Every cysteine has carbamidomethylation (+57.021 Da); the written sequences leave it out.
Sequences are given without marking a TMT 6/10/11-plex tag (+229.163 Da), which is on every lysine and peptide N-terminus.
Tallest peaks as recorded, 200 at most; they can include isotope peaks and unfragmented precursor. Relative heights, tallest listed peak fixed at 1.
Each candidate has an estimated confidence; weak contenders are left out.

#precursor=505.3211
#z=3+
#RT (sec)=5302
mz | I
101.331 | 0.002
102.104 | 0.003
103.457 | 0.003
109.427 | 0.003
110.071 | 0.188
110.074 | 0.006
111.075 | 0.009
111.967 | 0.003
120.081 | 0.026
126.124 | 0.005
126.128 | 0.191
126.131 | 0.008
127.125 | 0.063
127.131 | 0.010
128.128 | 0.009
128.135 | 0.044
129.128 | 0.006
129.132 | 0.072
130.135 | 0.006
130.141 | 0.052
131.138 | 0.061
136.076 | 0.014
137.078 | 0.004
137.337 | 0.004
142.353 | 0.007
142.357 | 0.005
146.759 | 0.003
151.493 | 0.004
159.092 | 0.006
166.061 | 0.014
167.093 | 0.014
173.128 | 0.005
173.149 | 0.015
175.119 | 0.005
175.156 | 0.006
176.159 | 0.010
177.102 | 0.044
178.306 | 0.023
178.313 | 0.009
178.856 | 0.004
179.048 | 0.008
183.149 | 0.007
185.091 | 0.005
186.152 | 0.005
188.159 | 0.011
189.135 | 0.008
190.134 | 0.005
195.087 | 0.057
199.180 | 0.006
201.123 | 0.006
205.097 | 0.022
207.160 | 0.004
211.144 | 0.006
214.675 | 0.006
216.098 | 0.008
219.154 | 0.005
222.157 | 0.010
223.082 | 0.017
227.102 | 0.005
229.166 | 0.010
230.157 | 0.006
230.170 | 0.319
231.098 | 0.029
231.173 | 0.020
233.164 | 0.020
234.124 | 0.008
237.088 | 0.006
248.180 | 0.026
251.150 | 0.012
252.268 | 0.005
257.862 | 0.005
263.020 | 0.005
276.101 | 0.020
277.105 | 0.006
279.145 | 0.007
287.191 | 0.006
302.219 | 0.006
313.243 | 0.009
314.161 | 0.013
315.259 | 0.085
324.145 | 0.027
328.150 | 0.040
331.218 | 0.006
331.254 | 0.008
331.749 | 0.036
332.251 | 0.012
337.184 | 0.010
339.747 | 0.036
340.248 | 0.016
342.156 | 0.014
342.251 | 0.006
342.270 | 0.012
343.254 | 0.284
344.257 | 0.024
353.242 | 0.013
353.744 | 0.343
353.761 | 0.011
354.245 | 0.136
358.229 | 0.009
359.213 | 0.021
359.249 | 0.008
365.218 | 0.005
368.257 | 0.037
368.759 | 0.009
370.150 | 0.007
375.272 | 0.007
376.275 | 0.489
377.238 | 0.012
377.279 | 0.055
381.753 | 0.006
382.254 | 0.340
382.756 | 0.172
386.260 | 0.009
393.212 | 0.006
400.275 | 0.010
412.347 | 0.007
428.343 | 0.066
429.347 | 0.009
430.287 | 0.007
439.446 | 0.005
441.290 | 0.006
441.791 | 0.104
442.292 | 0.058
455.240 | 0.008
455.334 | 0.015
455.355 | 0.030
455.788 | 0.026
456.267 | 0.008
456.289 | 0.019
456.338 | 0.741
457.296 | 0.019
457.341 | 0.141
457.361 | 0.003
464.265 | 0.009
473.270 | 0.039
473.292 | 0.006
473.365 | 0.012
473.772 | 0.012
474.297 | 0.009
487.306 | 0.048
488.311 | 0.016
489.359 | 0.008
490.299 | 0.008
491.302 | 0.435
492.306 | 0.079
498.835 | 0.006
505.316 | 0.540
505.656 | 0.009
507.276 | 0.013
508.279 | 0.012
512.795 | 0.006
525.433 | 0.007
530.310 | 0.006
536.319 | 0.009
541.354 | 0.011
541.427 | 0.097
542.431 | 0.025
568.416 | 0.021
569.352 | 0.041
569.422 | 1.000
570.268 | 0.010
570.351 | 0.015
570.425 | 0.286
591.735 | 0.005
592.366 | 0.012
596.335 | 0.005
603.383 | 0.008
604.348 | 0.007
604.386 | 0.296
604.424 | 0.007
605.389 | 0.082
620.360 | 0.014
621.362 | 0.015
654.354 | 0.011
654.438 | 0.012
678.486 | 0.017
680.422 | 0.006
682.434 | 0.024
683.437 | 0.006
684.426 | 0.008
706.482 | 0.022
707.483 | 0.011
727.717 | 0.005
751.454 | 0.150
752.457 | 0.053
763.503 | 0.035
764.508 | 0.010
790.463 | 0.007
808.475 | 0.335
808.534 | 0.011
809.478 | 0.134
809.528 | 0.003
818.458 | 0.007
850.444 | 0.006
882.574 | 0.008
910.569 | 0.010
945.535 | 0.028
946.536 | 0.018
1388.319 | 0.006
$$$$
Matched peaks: y(1) +K 376.275 | y(2) +D 491.302 | y(3) +I 604.386 | y(4) +F 751.454 | y(5) +G 808.475 | y(6) +H 945.535 | y(6)^2 473.270 | b(1) +I 343.254 | b(2) +I 456.338 | b(3) +I 569.422 | b(4) +H 706.482 | b(4)^2 353.744 | b(5) +G 763.503 | b(5)^2 382.254 | b(6) +F 910.569 | b(6)^2 455.788 | y(1)-NH3 359.249 | y(2)-H2O 473.292 | y(5)-H2O 790.463 | y(6)-H2O^2 464.265 | a(1) 315.259 | a(2) 428.343 | a(3) 541.427 | a(4) 678.486 | a(6) 882.574 | int HG-CO 167.093 | int GF-CO 177.102 | int HG 195.087 | int GF 205.097 | int IH 251.150 | int HGF 342.156 | int IHGF 455.240 | H immonium 110.071 | F immonium 120.081 | cleaved tag 230.170 | reporter ion 126.124 | reporter ion 126.128 | reporter ion 126.131 | reporter ion 127.125 | reporter ion 127.131 | reporter ion 128.128 | reporter ion 128.135 | reporter ion 129.128 | reporter ion 129.132 | reporter ion 130.135 | reporter ion 130.141 | reporter ion 131.138 | H immonium iso1 111.075 | cleaved tag iso1 231.173 | b(1) iso1 344.257 | b(4)^2 iso1 354.245 | y(1) iso1 377.279 | b(5)^2 iso1 382.756 | a(2) iso1 429.347 | b(6)^2 iso1 456.289 | b(2) iso1 457.341 | y(6)^2 iso1 473.772 | y(2) iso1 492.306 | a(3) iso1 542.431 | b(3) iso1 570.425 | y(3) iso1 605.389 | b(4) iso1 707.483 | y(4) iso1 752.457 | b(5) iso1 764.508 | y(5) iso1 809.478 | y(6) iso1 946.536
Proposed peptides:
  IIIHGFIDK - 99%
Share of listed intensity explained: 78% | Bond coverage: 8 of 8 | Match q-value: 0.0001 | Observed mass: 1512.941 Da | Residues whose order the peaks leave open: none

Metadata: Species of origin: Mus musculus. Experimental condition: material: jejunal tissue. Peptides were generated by digestion with trypsin. Precursors were fragmented using HCD; instrument: Orbitrap Fusion Lumos.